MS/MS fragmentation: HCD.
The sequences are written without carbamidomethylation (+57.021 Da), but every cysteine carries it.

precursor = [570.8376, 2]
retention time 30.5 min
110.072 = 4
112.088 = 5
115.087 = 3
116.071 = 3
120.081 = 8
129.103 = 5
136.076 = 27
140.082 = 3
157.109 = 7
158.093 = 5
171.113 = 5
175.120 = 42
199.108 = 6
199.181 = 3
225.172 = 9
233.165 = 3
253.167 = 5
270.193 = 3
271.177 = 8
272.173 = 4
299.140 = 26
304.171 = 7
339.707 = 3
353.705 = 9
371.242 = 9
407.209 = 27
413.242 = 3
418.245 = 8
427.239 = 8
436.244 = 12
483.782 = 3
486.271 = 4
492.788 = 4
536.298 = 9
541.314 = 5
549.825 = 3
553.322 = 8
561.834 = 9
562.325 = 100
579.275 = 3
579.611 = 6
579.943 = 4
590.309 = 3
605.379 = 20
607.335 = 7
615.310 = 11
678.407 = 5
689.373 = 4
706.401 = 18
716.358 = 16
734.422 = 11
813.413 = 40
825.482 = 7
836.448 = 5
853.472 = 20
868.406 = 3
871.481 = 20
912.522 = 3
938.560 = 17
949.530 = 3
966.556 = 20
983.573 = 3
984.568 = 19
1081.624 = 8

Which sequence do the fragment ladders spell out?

The precursor is at m/z 570.8376, its charge is 2+, and its neutral mass is 1139.661 Da.

The y ions, taken from the C-terminus, build up from water plus a proton (19.018):
y1 175.120: +156.102 = R
y ion 605.379: +430.259 = a gap (residues unknown)
y ion 734.422: +129.043 = E
y ion 871.481: +137.059 = H
y ion 984.568: +113.087 = L/I
Subtract the last y ion from the whole peptide (MH+): 156.10 = R

With a proton (1.007) as the starting point, the b ladder from the N-terminus reads:
b2 270.193: +269.186 = a gap, perhaps L/I + R
b4 536.298: +266.105 = a gap, perhaps E + H
b5 607.335: +71.037 = A
b6 706.401: +99.066 = V
b7 853.472: +147.071 = F
b8 966.556: +113.084 = L/I
MH+ - H2O - last b ion: 156.10 = R

The match is RLHEAVFLR (calculated mass 1139.656 Da). These steps cannot tell L from I.

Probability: 99%
Fragment ions: 175.12: y1, 605.38: y5, 734.42: y6, 871.48: y7, 436.24: y7 2+, 984.57: y8, 492.79: y8 2+, 270.19: b2, 536.30: b4, 607.34: b5, 304.17: b5 2+, 706.40: b6, 353.71: b6 2+, 853.47: b7, 427.24: b7 2+, 966.56: b8, 483.78: b8 2+, 157.11: y1-H2O, 158.09: y1-NH3, 271.18: y2-NH3, 418.25: y3-NH3, 253.17: b2-NH3, 590.31: b5-NH3, 689.37: b6-NH3, 836.45: b7-NH3, 949.53: b8-NH3, 678.41: a6, 825.48: a7, 938.56: a8, 561.83: precursor-H2O 2+, 562.33: precursor-NH3 2+, 171.11: internal AV, 110.07: Imm-H, 112.09: Imm-R-NH3, 120.08: Imm-F